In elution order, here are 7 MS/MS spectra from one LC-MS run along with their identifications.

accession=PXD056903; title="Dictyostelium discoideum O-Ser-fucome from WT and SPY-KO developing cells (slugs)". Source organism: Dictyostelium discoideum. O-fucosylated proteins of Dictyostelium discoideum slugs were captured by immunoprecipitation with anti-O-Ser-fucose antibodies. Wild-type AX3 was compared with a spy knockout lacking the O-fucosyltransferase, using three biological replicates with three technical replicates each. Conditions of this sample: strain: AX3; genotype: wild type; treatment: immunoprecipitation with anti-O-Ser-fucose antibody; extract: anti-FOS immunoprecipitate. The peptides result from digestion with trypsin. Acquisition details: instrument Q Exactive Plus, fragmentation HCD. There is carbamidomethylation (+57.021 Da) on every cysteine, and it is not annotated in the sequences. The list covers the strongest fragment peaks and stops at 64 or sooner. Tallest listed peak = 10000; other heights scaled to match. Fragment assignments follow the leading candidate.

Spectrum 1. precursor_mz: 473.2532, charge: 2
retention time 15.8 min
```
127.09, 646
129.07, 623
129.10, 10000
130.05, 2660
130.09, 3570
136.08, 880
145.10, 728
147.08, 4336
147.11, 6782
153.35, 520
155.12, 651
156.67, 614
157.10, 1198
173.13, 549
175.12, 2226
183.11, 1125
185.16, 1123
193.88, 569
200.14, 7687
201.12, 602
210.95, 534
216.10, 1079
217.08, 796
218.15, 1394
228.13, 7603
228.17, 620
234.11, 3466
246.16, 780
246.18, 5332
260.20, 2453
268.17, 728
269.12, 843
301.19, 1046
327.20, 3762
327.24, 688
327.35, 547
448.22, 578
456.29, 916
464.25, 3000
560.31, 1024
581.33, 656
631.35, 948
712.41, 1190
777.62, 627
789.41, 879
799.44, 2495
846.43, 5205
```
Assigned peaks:
147.11: y1 +K
218.15: y2 +A
560.31: y5 +LND
631.35: y6 +A
789.41: y8 +GT
846.43: y9 +G
157.10: b2 +VG
130.09: y1-NH3
200.14: y2-H2O
201.12: y2-NH3
129.10: a2
464.25: parent-H2O^2
216.10: GGT internal
Interpretation: VGGTALNDAK, probability 95%
PTMs: none
Formula: C39H68N12O15
Calculated monoisotopic mass: 944.4927 Da
Taxon: Dictyostelium discoideum

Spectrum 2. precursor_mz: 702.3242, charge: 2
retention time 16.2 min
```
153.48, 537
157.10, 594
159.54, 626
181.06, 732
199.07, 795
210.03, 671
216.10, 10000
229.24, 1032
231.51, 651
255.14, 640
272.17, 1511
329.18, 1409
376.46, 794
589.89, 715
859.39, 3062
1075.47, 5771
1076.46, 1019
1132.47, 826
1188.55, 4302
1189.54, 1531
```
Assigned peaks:
272.17: y2 +PR
859.39: y7
1075.47: y9 +SE
1188.55: y10 +I
216.10: b2 +SQ
329.18: b3 +I
1132.47: b10
255.14: y2-NH3
199.07: b2-NH3
Interpretation: SQISESEENQPR, probability 90%
PTMs: none
Formula: C55H90N18O25
Calculated monoisotopic mass: 1402.6325 Da
Taxon: Dictyostelium discoideum

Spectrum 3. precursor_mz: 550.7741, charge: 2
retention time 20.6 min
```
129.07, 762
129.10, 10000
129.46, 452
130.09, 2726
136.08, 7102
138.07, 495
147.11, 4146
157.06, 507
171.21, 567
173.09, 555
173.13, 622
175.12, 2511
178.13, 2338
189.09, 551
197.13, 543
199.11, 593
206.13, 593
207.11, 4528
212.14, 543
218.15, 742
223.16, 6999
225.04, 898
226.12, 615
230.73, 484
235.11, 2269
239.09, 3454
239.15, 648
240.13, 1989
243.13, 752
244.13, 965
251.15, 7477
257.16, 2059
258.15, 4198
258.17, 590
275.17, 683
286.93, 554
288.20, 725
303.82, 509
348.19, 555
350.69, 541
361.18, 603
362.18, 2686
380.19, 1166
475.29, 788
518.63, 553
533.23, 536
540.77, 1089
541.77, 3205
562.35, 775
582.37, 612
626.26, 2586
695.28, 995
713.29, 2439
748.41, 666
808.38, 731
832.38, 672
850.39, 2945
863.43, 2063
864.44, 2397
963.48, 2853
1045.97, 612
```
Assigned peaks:
147.11: y1 +K
275.17: y2 +Q
475.29: y4 +SI
361.18: y6^2 +MD
850.39: y7 +E
963.48: y8 +L
251.15: b2 +HL
380.19: b3 +E
626.26: b5 +MD
713.29: b6 +S
129.10: y1-H2O
130.09: y1-NH3
257.16: y2-H2O
258.15: y2-NH3
832.38: y7-H2O
362.18: b3-H2O
695.28: b6-H2O
223.16: a2
541.77: parent-H2O^2
243.13: LE internal
Interpretation: HLEMDSIQK, probability 99%
PTMs: none
Formula: C46H77N13O16S
Calculated monoisotopic mass: 1099.5332 Da
Taxon: Dictyostelium discoideum

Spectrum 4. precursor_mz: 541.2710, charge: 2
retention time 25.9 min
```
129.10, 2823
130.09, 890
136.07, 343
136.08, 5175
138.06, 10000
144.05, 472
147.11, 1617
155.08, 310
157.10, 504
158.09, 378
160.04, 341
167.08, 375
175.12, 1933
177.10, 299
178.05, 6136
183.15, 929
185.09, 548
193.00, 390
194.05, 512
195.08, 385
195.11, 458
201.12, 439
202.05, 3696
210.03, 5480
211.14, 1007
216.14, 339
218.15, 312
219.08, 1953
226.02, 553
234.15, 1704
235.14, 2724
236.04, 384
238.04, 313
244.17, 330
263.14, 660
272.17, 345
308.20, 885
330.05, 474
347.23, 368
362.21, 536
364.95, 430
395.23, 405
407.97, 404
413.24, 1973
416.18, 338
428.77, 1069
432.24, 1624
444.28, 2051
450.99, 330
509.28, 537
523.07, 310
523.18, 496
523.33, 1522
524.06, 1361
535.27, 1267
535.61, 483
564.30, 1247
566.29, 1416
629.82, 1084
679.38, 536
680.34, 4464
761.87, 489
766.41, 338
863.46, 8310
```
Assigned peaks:
147.11: y1 +K
218.15: y2 +A
362.21: y4 +GS
509.28: y5 +F
566.29: y6 +G
679.38: y7 +I
766.41: y8 +S
863.46: y9 +P
432.24: y9^2
219.08: b2 +AM(ox)
129.10: y1-H2O
130.09: y1-NH3
201.12: y2-NH3
155.08: b2-CH4SO
Interpretation: AM(ox)PSIGFGSAK, probability 99%
PTMs: oxidation on M2
Formula: C47H76N12O15S
Calculated monoisotopic mass: 1080.5274 Da
Taxon: Dictyostelium discoideum

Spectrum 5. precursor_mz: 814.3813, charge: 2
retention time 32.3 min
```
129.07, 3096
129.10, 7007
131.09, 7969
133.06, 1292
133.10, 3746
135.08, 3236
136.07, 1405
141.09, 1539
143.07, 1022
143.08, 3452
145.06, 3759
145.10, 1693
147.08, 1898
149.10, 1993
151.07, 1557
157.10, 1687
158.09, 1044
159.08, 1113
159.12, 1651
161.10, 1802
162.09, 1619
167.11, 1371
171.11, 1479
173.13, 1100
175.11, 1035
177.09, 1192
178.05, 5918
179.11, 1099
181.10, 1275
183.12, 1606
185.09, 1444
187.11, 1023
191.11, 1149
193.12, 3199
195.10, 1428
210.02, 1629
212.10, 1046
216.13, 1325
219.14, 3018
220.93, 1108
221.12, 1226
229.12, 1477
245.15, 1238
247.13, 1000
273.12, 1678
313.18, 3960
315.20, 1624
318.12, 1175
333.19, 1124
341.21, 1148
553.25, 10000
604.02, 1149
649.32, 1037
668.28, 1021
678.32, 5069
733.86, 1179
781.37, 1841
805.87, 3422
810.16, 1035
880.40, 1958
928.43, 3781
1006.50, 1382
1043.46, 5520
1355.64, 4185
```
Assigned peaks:
553.25: y4
668.28: y5 +D
781.37: y6 +I
928.43: y7 +F
1043.46: y8 +D
1355.64: y11 +PSK
678.32: y11^2
145.06: b2 +SG
273.12: b3 +Q
158.09: y1-NH3
318.12: y2-NH3
805.87: parent-NH3^2
313.18: PSK internal
Interpretation: SGQPSKDFIDFACR, probability 99%
PTMs: only the fixed ones
Formula: C70H106N20O23S
Calculated monoisotopic mass: 1626.7460 Da
Taxon: Dictyostelium discoideum

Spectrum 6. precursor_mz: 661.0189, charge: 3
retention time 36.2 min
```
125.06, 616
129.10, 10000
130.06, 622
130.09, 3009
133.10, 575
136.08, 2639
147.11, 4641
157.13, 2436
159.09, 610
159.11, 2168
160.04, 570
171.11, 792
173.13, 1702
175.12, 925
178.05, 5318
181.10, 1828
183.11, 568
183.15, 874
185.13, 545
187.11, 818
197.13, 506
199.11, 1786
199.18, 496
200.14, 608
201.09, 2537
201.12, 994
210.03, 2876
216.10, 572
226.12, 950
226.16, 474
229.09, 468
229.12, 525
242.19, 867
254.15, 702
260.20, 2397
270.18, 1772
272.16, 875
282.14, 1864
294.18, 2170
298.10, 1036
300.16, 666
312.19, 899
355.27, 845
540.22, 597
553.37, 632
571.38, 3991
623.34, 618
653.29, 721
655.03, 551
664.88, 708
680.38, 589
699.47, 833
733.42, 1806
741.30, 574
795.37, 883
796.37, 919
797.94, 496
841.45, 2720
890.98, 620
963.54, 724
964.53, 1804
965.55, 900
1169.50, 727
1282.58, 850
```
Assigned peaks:
147.11: y1 +K
260.20: y2 +L
571.38: y5 +PTI
699.47: y6 +K
664.88: y11^2
733.42: y12^2 +H
797.94: y13^2 +E
841.45: y14^2 +S
890.98: y15^2 +V
623.34: y16^3 +S
201.09: b2 +(ac)-AS
300.16: b3 +V
653.29: b6 +SEH
1169.50: b10
1282.58: b11 +I
129.10: y1-H2O
130.09: y1-NH3
242.19: y2-H2O
355.27: y3-H2O
553.37: y5-H2O
282.14: b3-H2O
796.37: b14-NH3^2
272.16: a3
655.03: parent-H2O^3
294.18: PTI-H2O internal
312.19: PTI internal
540.22: EHCL internal
Interpretation: (ac)-ASVSEHCLNEIKPTILK, probability 99%
PTMs: acetylation on the N-terminus
Formula: C86H145N23O28S
Calculated monoisotopic mass: 1980.0350 Da
Taxon: Dictyostelium discoideum

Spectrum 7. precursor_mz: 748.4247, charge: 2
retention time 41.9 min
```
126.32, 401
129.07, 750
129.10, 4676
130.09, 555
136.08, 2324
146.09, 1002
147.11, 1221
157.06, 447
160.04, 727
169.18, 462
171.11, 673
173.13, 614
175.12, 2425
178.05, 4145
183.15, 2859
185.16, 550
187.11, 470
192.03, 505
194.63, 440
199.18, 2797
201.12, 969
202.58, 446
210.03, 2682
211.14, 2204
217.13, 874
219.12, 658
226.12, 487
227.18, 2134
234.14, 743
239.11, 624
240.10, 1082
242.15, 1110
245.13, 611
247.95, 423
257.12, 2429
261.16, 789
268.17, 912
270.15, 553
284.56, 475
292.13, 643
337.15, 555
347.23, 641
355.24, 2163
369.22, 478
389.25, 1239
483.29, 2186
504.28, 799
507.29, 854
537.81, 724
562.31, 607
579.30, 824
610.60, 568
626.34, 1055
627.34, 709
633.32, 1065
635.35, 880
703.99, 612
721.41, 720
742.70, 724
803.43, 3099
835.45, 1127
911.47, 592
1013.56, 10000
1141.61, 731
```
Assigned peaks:
175.12: y1 +R
389.25: y3 +LT
504.28: y4 +D
633.32: y5 +E
803.43: y7 +GI
1013.56: y9 +PL
507.29: y9^2
1141.61: y10 +Q
635.35: y11^2 +Q
227.18: b2 +LL
355.24: b3 +Q
483.29: b4 +Q
562.31: y10-H2O^2
626.34: y11-H2O^2
199.18: a2
268.17: PLG internal
Interpretation: LLQQPLGIEDLTR, probability 99%
PTMs: none
Formula: C66H114N18O21
Calculated monoisotopic mass: 1494.8406 Da
Taxon: Dictyostelium discoideum